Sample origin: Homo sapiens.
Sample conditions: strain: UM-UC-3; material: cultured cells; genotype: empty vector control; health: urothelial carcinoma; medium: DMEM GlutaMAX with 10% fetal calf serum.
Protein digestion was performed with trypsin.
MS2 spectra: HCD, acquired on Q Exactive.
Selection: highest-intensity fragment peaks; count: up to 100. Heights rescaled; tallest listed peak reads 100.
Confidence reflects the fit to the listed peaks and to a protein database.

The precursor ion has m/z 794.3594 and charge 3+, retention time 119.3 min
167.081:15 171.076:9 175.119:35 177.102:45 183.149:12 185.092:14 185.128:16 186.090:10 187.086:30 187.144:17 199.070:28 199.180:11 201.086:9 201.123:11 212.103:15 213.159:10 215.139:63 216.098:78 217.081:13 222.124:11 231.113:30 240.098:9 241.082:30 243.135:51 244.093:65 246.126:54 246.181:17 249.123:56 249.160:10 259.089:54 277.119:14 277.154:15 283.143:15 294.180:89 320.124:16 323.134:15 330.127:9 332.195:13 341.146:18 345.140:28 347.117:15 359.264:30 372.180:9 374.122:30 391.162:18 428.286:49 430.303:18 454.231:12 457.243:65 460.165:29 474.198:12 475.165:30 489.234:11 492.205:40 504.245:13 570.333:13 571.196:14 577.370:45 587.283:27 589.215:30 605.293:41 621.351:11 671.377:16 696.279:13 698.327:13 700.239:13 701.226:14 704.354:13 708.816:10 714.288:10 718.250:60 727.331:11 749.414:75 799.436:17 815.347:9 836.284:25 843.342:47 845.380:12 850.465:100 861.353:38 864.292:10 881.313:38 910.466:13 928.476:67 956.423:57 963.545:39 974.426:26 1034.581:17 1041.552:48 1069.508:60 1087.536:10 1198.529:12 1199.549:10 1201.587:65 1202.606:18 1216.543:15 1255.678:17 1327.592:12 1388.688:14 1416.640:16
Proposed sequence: (cam)-GETDEEYLWC(cam)IEQTLYFK, probability 0.70
Precursor neutral mass: 2380.056 Da
Marked peaks: a2 = 216.098, b2 = 244.093, y2-NH3 = 277.154, y2 = 294.180, b3 = 345.140, int(DEE) = 374.122, y3 = 457.243, b4 = 460.165, int(ETDE) = 475.165, y4 = 570.333, b5-H2O = 571.196, b5 = 589.215, y5 = 671.377, b6-H2O = 700.239, b6 = 718.250, y6 = 799.436, b7 = 881.313, y7-H2O = 910.466, y7 = 928.476, y8 = 1041.552, y9 = 1201.587